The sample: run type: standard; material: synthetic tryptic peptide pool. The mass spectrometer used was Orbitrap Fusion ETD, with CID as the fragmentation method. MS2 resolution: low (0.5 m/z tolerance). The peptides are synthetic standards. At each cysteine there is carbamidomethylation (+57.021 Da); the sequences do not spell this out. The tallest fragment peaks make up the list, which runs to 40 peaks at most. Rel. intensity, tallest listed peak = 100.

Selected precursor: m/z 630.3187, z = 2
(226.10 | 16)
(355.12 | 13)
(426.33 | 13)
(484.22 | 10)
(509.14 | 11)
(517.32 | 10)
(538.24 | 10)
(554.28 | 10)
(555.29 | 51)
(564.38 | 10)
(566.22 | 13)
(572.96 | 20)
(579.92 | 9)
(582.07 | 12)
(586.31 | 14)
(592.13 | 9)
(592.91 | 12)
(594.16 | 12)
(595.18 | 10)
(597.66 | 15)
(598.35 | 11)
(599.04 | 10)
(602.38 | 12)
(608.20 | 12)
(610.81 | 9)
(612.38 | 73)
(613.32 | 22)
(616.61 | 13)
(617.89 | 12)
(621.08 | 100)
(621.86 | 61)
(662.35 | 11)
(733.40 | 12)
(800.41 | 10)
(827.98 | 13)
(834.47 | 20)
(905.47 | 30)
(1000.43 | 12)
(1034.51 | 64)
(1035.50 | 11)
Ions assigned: y5 at 662.35, y6 +A at 733.40, y7 +T at 834.47, y8 +A at 905.47, y9 +E at 1034.51, y10++ +Q at 582.07, b2 +PQ at 226.10, b3 +E at 355.12, b4 +A at 426.33, b6 +TA at 598.35, b9 +CLE at 1000.43, precursor-H2O++ at 621.08, y9 isotope at 1035.50
Proposed peptide: PQEATACLELK (almost certain, 99%)
Modified residues: only the fixed ones
Molecular formula: C53H90N14O19S
Calculated monoisotopic mass: 1258.6227 Da
Bond coverage: 7 of 10
Measured neutral mass: 1258.623 Da
Cleavage: one end was not made by the enzyme